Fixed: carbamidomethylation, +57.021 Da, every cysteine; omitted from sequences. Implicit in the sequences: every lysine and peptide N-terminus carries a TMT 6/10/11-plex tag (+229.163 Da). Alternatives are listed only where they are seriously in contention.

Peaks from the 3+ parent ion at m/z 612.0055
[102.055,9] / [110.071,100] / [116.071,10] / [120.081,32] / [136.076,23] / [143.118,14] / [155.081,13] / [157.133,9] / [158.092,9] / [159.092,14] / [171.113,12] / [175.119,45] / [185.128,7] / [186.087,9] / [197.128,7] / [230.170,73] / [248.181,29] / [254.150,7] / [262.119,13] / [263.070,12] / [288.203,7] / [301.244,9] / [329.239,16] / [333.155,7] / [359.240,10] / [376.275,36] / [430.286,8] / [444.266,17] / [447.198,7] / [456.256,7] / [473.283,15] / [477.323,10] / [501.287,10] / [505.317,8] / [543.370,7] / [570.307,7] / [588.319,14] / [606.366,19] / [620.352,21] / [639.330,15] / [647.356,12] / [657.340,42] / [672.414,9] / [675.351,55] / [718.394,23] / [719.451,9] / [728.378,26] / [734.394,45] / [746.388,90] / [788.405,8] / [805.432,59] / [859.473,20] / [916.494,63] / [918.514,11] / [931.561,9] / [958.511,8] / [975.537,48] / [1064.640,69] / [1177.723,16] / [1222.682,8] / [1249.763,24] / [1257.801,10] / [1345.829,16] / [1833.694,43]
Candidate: VDGSSALGLANFNAIR 99%
Calculated monoisotopic mass: 1832.9948 Da
Precursor error: -0.0 ppm
Matched intensity: 62%
Bond coverage: 15 of 15
Measured neutral mass: 1832.995 Da
Peptide ends: one end was not made by the enzyme
Matched peaks: imm. F at 120.081, int(LG-CO) at 143.118, int(AL-CO) at 157.133, y1-NH3 at 158.092, int(LG) at 171.113, y1 at 175.119, int(AL) at 185.128, int(AN) at 186.087, intact tag at 230.170, int(NF) at 262.119, y2 at 288.203, a1 at 301.244, b1 at 329.239, int(ANF) at 333.155, y3 at 359.240, b2 at 444.266, int(ANFN) at 447.198, y4-NH3 at 456.256, y4 at 473.283, b3 at 501.287, b4-H2O at 570.307, b4 at 588.319, y5 at 620.352, a5 at 647.356, b5-H2O at 657.340, b5 at 675.351, a6 at 718.394, b6-H2O at 728.378, y6 at 734.394, b6 at 746.388, y7-NH3 at 788.405, y7 at 805.432, b7 at 859.473, b8 at 916.494, y8 at 918.514, y9-NH3 at 958.511, y9 at 975.537

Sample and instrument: Species sampled: Homo sapiens. Sample details: material: esophageal biopsy; multiplexed: Barrett's esophagus, paired adjacent normal and non-Barrett's control biopsies. Protein cleavage by trypsin. Acquired on Q Exactive HF-X. Multiply charged fragments may be listed at their singly charged m/z, since the data were charge-deconvoluted.